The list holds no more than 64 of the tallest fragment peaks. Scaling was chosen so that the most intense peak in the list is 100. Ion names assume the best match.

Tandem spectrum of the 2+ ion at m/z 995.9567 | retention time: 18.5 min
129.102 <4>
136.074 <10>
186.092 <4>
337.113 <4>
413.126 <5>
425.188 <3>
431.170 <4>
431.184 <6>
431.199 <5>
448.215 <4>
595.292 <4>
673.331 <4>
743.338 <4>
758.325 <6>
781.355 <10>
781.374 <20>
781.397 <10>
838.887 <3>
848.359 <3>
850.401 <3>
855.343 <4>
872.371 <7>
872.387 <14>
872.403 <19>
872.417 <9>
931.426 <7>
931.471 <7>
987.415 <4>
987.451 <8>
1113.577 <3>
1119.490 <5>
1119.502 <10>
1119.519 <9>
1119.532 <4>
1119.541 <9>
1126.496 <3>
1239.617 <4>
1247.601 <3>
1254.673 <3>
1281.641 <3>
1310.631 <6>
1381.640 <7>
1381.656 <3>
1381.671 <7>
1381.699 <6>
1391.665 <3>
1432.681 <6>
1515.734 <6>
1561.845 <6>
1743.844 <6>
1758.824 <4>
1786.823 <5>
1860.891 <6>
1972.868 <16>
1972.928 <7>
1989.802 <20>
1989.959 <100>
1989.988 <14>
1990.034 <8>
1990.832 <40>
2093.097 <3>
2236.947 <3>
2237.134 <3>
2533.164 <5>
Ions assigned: 136.074: imm. Y; 186.092: b2; 413.126: b4-NH3; 425.188: internal NYF; 431.184: y4-NH3; 448.215: y4; 595.292: y5; 781.374: y13 2+; 838.887: y14 2+; 848.359: b8; 850.401: b14 2+; 855.343: y7-NH3; 872.387: y7; 987.415: y8; 987.451: precursor-NH3 2+; 1119.502: b10; 1126.496: y9-NH3; 1310.631: y11-NH3; 1381.656: y12-NH3; 1758.824: a15; 1786.823: b15
Peptide: GQEDYAAIRDNYFRSGE - 0.99
Monoisotopic mass: 1989.8817 Da | Mass error: +8.6 ppm | Share of listed intensity explained: 23% | Bond coverage: 10 of 16 | Neutral mass: 1989.899 Da

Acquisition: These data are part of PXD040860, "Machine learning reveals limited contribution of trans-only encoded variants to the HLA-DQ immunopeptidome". Sample organism: Homo sapiens. Sample details: run type: fraction series; strain: IHW09063; material: HLA-homozygous B lymphoblastoid cells; medium: RPMI with 15% fetal bovine serum and sodium pyruvate; extract: HLA-DQ-bound peptides (SPVL3 antibody affinity eluate); fraction: RP-HPLC fraction 21. The peptides were not produced by a protease digestion step. The instrument in this experiment was TripleTOF 5600.